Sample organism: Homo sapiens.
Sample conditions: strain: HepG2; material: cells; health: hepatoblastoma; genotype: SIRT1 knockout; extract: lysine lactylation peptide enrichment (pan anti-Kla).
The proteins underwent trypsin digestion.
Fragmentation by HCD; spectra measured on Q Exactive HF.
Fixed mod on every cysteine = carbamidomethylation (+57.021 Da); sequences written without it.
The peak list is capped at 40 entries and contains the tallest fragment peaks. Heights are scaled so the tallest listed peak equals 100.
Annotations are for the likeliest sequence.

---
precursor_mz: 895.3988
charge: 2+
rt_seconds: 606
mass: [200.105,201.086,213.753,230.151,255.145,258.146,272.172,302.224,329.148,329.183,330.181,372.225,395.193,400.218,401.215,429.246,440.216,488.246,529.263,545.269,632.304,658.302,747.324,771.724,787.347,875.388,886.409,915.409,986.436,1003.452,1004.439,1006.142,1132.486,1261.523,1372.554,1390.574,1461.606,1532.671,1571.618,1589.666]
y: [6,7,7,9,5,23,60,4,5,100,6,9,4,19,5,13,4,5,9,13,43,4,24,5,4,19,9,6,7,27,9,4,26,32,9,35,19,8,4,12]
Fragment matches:
272.172 y2
401.215 y3
488.246 y4
545.269 y5
632.304 y6
747.324 y7
875.388 y8
1003.452 y9
1132.486 y10
1261.523 y11
1390.574 y12
1461.606 y13
1589.666 y15
258.146 b2
329.183 b3
400.218 b4
529.263 b5
658.302 b6
787.347 b7
915.409 b8
255.145 y2-NH3
1372.554 b13-NH3
230.151 a2
372.225 a4
200.105 int GAA
201.086 int AE
329.148 int GAAE
Rank 1: K[Lactyl]GAAEEEQQDSGSEPR [strong]
Molecular formula: C70H112N22O33
Theoretical neutral mass: 1788.7762 Da
Precursor mass error: +3.8 ppm
Cleavages seen: 14 of 15
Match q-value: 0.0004
Protein: Probable ATP-dependent RNA helicase DDX41 (DDX41, Q9UJV9)
Location: 56-71
Organism: Homo sapiens
Observed mass: 1788.783 Da